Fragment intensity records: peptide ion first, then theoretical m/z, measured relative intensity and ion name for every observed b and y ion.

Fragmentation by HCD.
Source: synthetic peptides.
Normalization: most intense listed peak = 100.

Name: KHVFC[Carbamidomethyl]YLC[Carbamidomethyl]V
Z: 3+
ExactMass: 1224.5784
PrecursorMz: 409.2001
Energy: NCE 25
m_z: [118.086,266.161,278.117,336.668,365.230,418.200,474.742,512.298,554.757,672.329,835.392,948.476]
relInt: [63,6,23,6,12,80,100,4,33,14,44,36]
annotation: ["y1","b2","y2","b5++","b3","b6++","b7++","b4","b8++","b5","b6","b7"]

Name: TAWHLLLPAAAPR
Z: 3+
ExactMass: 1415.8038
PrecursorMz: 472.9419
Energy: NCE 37
m_z: [173.092,175.119,248.619,272.172,291.672,305.161,343.209,359.171,361.703,414.246,485.283,496.230,582.336,609.314,695.420,722.398,808.504,835.482,921.588]
relInt: [4,10,1,14,34,2,11,1,1,70,90,29,100,46,6,29,4,7,3]
annotation: ["b2","y1","b4++","y2","y6++","b5++","y3","b3","b6++","y4","y5","b4","y6","b5","y7","b6","y8","b7","y9"]

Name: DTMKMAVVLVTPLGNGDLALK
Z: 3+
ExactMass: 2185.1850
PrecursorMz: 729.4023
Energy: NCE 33
m_z: [147.113,217.082,260.197,331.234,438.720,444.318,476.217,495.262,499.287,549.811,595.320,607.258,616.366,678.295,777.363,787.431,876.432,900.515,989.516,997.568,1088.584,1098.615,1189.632,1197.684]
relInt: [15,6,11,5,16,13,6,12,52,13,17,6,11,13,39,53,82,20,55,100,5,24,4,6]
annotation: ["y1","b2","y2","y3","b8++","y4","b4","b9++","y10++","y11++","b11++","b5","y6","b6","b7","y8","b8","y9","b9","y10","b10","y11","b11","y12"]

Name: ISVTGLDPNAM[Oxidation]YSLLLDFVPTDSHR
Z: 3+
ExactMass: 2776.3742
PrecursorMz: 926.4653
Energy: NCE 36
m_z: [175.119,201.123,300.192,312.178,356.672,399.210,401.239,458.261,514.237,537.254,571.345,615.284,686.372,712.337,811.406,897.468,958.474,968.505,1046.512,1073.501,1115.540,1186.585,1299.669,1365.635,1412.753,1499.785,1662.849]
relInt: [15,18,2,4,8,36,5,3,5,1,4,7,5,100,18,2,31,4,1,32,4,26,14,1,6,5,3]
annotation: ["y1","b2","b3","y2","y6++","y3","b4","b5","y4","y9++","b6","y5","b7","y6","y7","b9","y8","b10","y18++","y9","b11","y10","y11","b13","y12","y13","y14"]

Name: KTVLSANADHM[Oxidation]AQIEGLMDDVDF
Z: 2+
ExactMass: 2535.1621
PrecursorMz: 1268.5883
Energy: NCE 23
m_z: [329.218,442.302,529.334,600.372,741.276,785.452,813.401,841.912,854.360,898.454,900.479,911.382,963.974,1021.488,1037.537,1040.424,1079.001,1128.535,1153.508,1184.573,1186.049,1255.610,1383.669]
relInt: [3,7,3,6,8,5,7,7,5,28,14,15,35,45,8,18,63,100,7,4,94,4,5]
annotation: ["b3","b4","b5","b6","y6","b8","b15++","b16++","y7","b17++","b9","y8","b18++","b19++","b10","y9","b20++","b21++","y10","b11","b22++","b12","b13"]

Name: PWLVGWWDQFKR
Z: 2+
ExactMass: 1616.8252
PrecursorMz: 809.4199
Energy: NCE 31
m_z: [175.119,284.139,303.214,397.223,496.292,553.313,561.778,578.341,693.368,760.893,879.447,1065.526,1122.548,1221.616,1334.700,1520.780]
relInt: [15,96,4,64,9,4,4,25,10,11,29,20,100,64,45,5]
annotation: ["y1","b2","y2","b3","b4","b5","y8++","y4","y5","y11++","y6","y7","y8","y9","y10","y11"]

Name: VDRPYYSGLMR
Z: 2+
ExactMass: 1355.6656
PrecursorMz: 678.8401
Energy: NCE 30
m_z: [175.119,215.103,371.204,493.742,571.792,726.360,881.415,938.437,986.476,1051.521,1182.561]
relInt: [23,3,31,7,100,6,2,8,53,12,13]
annotation: ["y1","b2","b3","y8++","y9++","y6","b7","b8","y8","b9","b10"]

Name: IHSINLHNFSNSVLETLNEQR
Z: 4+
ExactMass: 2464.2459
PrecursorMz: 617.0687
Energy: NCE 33
m_z: [175.119,251.150,303.178,330.177,338.182,432.220,455.562,465.251,538.785,546.263,565.309,582.301,639.323,659.347,682.839,732.373,760.395,788.915,853.436,889.437,1002.521]
relInt: [30,57,26,8,8,13,12,13,11,89,16,16,43,52,100,33,87,13,11,72,47]
annotation: ["y1","b2","y2","y5++","b3","y3","b12+++","b8++","b9++","y4","b5","b10++","b11++","y5","b12++","b13++","y6","b14++","b15++","y7","y8"]

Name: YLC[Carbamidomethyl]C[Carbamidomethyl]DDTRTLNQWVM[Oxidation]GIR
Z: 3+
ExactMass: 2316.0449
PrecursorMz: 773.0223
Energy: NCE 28
m_z: [175.119,277.155,345.224,437.185,492.260,591.328,593.237,745.898,777.408,803.412,860.925,905.466,940.941,1019.509,1020.956,1077.498]
relInt: [5,24,1,11,3,7,2,22,9,7,15,5,46,5,100,6]
annotation: ["y1","b2","y3","b3","y4","y5","b9++","y12++","y6","y13++","y14++","y7","y15++","y8","y16++","y17++"]

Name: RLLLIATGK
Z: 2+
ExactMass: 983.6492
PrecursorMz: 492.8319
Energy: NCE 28
m_z: [147.113,204.134,305.182,340.745,376.219,489.303,496.361,609.445,680.482,781.529,838.551]
relInt: [60,83,68,9,41,11,31,76,100,67,62]
annotation: ["y1","y2","y3","b6++","y4","y5","b4","b5","b6","b7","b8"]

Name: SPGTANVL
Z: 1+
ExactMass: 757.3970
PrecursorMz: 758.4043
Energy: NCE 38
m_z: [132.102,185.092,231.170,242.114,343.161,414.198,528.241,627.310,671.372]
relInt: [4,87,23,100,79,54,69,25,11]
annotation: ["y1","b2","y2","b3","b4","b5","b6","b7","y7"]

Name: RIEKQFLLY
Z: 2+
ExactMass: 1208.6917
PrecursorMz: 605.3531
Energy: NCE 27
m_z: [182.081,270.192,295.165,328.198,399.235,401.732,408.249,458.274,514.816,527.330,555.318,655.389,683.376,802.457,811.471,915.541,1028.625]
relInt: [12,5,39,2,29,14,2,74,100,15,2,22,1,22,2,51,5]
annotation: ["y1","b2","y2","b5++","b3","b6++","y3","b7++","b8++","b4","y4","b5","y5","b6","y6","b7","b8"]

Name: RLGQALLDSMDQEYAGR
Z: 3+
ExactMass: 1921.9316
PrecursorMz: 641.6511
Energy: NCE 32
m_z: [175.119,228.140,232.140,263.658,298.145,303.178,320.200,455.272,466.241,526.310,595.283,639.394,723.342,752.478,838.369,867.505,954.537,969.409,1056.442,1085.577,1171.468]
relInt: [63,13,29,7,8,28,7,17,68,78,49,100,55,36,94,53,44,18,26,16,32]
annotation: ["y1","b4++","y2","b5++","y5++","y3","b6++","b4","y4","b5","y5","b6","y6","b7","y7","b8","b9","y8","y9","b10","y10"]

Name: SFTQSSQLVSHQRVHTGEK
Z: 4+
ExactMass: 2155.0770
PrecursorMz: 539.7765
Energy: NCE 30
m_z: [147.113,235.108,336.155,546.289,564.964,589.805,639.339,641.333,695.881,803.426,846.942]
relInt: [22,43,7,8,40,47,32,39,49,13,100]
annotation: ["y1","b2","b3","y9++","y15+++","y10++","y11++","y17+++","y12++","y14++","y15++"]